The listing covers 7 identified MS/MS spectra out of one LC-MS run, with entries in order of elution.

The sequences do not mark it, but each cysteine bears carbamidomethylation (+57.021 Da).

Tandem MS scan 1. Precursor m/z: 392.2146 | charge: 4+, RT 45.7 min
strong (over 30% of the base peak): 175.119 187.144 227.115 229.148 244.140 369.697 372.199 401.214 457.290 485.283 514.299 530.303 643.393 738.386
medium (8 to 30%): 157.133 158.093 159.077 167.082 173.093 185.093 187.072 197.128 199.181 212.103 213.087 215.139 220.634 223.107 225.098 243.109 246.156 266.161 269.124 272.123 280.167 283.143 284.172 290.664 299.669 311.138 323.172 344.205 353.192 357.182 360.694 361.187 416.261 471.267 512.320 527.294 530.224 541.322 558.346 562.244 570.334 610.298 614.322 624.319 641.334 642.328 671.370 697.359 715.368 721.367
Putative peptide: SRQIETLPNGVSHK
Reliability: near certain, 99%
Chemical formula: C66H112N22O22
Share of listed intensity explained: 39%
Source protein: Signal peptidase I (lepB, Q5LNK4)
Stretches of unproven order: S1-R2, G10-S12, H13-K14
Assignments: b2-NH3 = 227.115 | b2 = 244.140 | y2-H2O = 266.161 | PNG internal = 269.124 | y2 = 284.172 | a3 = 344.205 | y3-H2O = 353.192 | y7-H2O++ = 360.694 | y10+++ = 361.187 | y7++ = 369.697 | b3 = 372.199 | a4 = 457.290 | b4 = 485.283 | y5 = 527.294 | b5 = 614.322 | y6 = 641.334 | b6-H2O = 697.359 | b6 = 715.368 | y7-NH3 = 721.367 | y7 = 738.386

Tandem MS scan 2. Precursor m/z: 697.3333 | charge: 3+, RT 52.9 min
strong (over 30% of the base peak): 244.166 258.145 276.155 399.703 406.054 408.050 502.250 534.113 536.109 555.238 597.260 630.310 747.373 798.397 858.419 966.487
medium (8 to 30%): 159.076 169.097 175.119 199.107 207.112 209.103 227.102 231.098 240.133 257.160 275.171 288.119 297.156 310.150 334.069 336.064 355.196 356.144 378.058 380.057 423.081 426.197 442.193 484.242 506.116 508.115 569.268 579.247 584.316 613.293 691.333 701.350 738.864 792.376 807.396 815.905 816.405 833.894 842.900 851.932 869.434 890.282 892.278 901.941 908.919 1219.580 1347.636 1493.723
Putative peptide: TGETAHPGYDRPTSITMQK
Reliability: very likely, 90%
Chemical formula: C88H140N26O31S
Share of listed intensity explained: 23%
Source protein: Acetyltransferase, GNAT family (SPO3551, Q5LML2)
Stretches of unproven order: T1-G2, T4-A5, P7-I15, Q18-K19
Assignments: b2 = 159.076 | y2-H2O = 257.160 | y2-NH3 = 258.145 | y2 = 275.171 | b3 = 288.119 | TAH internal = 310.150 | b5-H2O = 442.193 | a6 = 569.268 | b6-H2O = 579.247 | b6 = 597.260 | precursor-H2O+++ = 691.333 | y13-NH3++ = 738.864 | y13++ = 747.373 | b15++ = 792.376 | y14-NH3++ = 807.396 | y14++ = 815.905 | y14++ 13C = 816.405 | b16-H2O++ = 833.894 | b16++ = 842.900 | y16++ = 901.941

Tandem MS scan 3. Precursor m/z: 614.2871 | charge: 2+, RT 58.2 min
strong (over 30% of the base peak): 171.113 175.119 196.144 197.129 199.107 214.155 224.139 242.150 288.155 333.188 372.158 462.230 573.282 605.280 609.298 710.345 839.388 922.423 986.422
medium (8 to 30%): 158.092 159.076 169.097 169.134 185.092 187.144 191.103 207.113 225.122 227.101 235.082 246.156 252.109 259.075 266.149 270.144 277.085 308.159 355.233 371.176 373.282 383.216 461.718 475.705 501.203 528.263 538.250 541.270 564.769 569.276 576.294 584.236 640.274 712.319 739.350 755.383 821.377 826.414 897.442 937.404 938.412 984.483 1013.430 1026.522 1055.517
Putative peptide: QLM(+15.99)ETFESAR
Reliability: near certain, 99%
Chemical formula: C51H82N14O19S
Share of listed intensity explained: 55%
Source protein: Isobutyryl-CoA dehydrogenase (SPO0693, Q5LVK7)
Stretches of unproven order: Q1-L2
Assignments: y1-NH3 = 158.092 | SA internal = 159.076 | y1 = 175.119 | a2 = 214.155 | b2-H2O = 224.139 | b2-NH3 = 225.122 | b2 = 242.150 | y2 = 246.156 | M(+15.99)E-H2O internal = 259.075 | M(+15.99)E internal = 277.085 | y3 = 333.188 | b3-H2O = 371.176 | b3-NH3 = 372.158 | y4 = 462.230 | b4-NH3 = 501.203 | precursor-H2O++ = 605.280 | y5 = 609.298 | y6 = 710.345 | y7-H2O = 821.377 | y7 = 839.388 | y8-CH4SO = 922.423 | y8 = 986.422

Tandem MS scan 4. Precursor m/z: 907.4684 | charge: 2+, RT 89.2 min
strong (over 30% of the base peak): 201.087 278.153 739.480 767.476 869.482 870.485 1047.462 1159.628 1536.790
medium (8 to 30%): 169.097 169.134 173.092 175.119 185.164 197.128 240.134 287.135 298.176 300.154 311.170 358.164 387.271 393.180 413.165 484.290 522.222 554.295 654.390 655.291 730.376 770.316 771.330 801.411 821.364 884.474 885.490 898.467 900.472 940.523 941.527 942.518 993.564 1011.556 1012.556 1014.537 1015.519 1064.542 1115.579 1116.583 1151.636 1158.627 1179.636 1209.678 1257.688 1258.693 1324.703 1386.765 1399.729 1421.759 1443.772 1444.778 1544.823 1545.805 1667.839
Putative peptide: LVRDGLIPEGEIEDMK
Reliability: near certain, 99%
Chemical formula: C78H132N20O27S
Share of listed intensity explained: 42%
Source protein: 2-oxoglutarate dehydrogenase E1 component (sucA, Q5LXC7)
Stretches of unproven order: L1-D4, G5-L6, P8-E9, G10-E11
Assignments: a2 = 185.164 | y2 = 278.153 | GEI internal = 300.154 | y3 = 393.180 | PEGE internal = 413.165 | b4 = 484.290 | y4 = 522.222 | b6 = 654.390 | PEGEIE internal = 655.291 | a7 = 739.480 | b7 = 767.476 | y7 = 821.364 | precursor-H2O++ = 898.467 | b9 = 993.564 | y9 = 1047.462 | a11 = 1151.636 | b11 = 1179.636 | b13 = 1421.759 | b14 = 1536.790 | b15 = 1667.839

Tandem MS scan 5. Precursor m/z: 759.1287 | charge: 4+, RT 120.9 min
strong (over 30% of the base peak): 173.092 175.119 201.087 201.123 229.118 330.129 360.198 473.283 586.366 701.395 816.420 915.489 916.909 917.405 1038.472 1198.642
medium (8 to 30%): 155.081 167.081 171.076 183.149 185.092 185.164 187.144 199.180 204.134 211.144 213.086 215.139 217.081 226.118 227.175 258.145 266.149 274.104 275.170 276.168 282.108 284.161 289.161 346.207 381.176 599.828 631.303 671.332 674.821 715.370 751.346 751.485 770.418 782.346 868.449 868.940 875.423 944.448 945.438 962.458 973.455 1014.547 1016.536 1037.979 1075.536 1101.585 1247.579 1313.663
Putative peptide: KIAENDFGSLGDTSTLADPSVVDDLIANR
Reliability: near certain, 99%
Chemical formula: C129H209N35O49
Share of listed intensity explained: 67%
Source protein: Acetyl-coenzyme A synthetase (acs, Q5LSF5)
Stretches of unproven order: K1-D6, F7-G8, G11-D12, S14-A17
Assignments: PS-H2O internal = 167.081 | AE-CO internal = 173.092 | y1 = 175.119 | PS internal = 185.092 | TL-CO internal = 187.144 | LI-CO internal = 199.180 | AE internal = 201.087 | SL internal = 201.123 | DP internal = 213.086 | TL internal = 215.139 | DT internal = 217.081 | LI internal = 227.175 | DL internal = 229.118 | GSL internal = 258.145 | PSV-H2O internal = 266.149 | GDT internal = 274.104 | PSV internal = 284.161 | y2 = 289.161 | VDD internal = 330.129 | y3 = 360.198 | y4 = 473.283 | y5 = 586.366 | y11++ = 599.828 | b6 = 671.332 | b13++ = 674.821 | y6 = 701.395 | y7 = 816.420 | b8 = 875.423 | y8 = 915.489 | b9-H2O = 944.448 | b9-NH3 = 945.438 | b9 = 962.458 | y9 = 1014.547 | b10 = 1075.536 | y10 = 1101.585 | y11 = 1198.642 | b12 = 1247.579 | y12 = 1313.663

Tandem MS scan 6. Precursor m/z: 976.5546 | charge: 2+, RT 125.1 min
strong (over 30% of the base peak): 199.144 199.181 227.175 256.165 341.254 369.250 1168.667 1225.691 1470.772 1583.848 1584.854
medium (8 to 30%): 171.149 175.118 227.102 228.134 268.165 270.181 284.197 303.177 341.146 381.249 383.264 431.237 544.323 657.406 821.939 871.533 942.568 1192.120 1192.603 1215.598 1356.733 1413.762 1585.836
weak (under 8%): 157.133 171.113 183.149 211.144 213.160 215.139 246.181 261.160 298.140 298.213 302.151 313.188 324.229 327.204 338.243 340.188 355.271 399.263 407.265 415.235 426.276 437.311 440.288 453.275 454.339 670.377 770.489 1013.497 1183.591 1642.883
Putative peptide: VVGILGGMGPEATILLQQR
Reliability: near certain, 99%
Chemical formula: C86H150N24O25S
Share of listed intensity explained: 79%
Source protein: Aspartate racemase (SPOA0062, Q5LLG5)
Stretches of unproven order: P10-E11
Assignments: GI internal = 171.113 | a2 = 171.149 | y1 = 175.118 | b2 = 199.144 | IL-CO internal = 199.181 | TI internal = 215.139 | PE internal = 227.102 | IL internal = 227.175 | LGG internal = 228.134 | b3 = 256.165 | VGI internal = 270.181 | GIL internal = 284.197 | PEA internal = 298.140 | y2 = 303.177 | a4 = 341.254 | b4 = 369.250 | VGIL internal = 383.264 | ATIL internal = 399.263 | y3 = 431.237 | y4 = 544.323 | y5 = 657.406 | y6 = 770.489 | y7 = 871.533 | y8 = 942.568 | y10 = 1168.667 | y11 = 1225.691 | y12 = 1356.733 | y13 = 1413.762 | y14 = 1470.772 | y15 = 1583.848 | y15 13C = 1584.854

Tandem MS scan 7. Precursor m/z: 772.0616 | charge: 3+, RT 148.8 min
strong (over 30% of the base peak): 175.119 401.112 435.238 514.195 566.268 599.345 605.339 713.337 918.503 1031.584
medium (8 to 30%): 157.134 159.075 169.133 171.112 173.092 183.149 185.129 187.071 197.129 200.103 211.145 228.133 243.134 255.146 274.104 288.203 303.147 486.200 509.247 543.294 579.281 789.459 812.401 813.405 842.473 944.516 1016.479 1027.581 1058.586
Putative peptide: AAGMLVMPLLTEAGFVFGGGYGR
Reliability: very likely, 90%
Chemical formula: C106H164N26O28S2
Share of listed intensity explained: 28%
Source protein: Twin-arginine translocation pathway signal sequence domain protein, putative (SPO2077, Q5LRP8)
Stretches of unproven order: A1-G3, M4-V6, M7-F15, G19-G22
Assignments: y1 = 175.119 | b3 = 200.103 | y5 = 509.247 | b6 = 543.294 | y6 = 566.268 | y7 = 713.337 | y8 = 812.401

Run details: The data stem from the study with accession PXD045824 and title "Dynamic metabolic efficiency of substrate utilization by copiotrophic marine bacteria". Organisms in this study: Alteromonas macleodii and Ruegeria pomeroyi DSS-3. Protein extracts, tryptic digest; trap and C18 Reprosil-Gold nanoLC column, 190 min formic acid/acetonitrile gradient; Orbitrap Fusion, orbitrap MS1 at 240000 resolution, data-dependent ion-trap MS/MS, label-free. The sample: strain: DSS-3; material: cells; medium: acetate. Protease used: trypsin. The instrument in this experiment was Orbitrap Fusion.